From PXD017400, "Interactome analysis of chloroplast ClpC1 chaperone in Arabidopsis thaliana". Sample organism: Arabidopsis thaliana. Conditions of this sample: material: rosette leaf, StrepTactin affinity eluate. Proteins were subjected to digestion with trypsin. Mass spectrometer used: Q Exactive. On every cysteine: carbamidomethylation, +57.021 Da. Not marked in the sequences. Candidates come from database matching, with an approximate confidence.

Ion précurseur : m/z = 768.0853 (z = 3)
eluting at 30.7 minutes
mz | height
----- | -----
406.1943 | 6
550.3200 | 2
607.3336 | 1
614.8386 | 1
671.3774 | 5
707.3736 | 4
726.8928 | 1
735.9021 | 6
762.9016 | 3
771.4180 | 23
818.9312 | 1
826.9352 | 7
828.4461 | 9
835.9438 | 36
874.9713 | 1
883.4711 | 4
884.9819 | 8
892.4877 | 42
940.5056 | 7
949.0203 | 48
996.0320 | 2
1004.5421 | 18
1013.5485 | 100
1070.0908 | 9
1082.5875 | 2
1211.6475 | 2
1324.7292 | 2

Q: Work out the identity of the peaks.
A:
550.3200 y9++
614.8386 y10++
671.3774 y11++
735.9021 y12++
771.4180 y13++
835.9438 y14++
892.4877 y15++
949.0203 y16++
1013.5485 y17++
1070.0908 y18++
406.1943 b3
1082.5875 y9-NH3
1211.6475 y10-NH3
1324.7292 y11-NH3
726.8928 y12-H2O++
762.9016 y13-NH3++
826.9352 y14-H2O++
883.4711 y15-H2O++
940.5056 y16-NH3++
1004.5421 y17-H2O++

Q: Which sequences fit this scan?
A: YIELLEAEIEELNRQVGRK
ID confidence: 0.99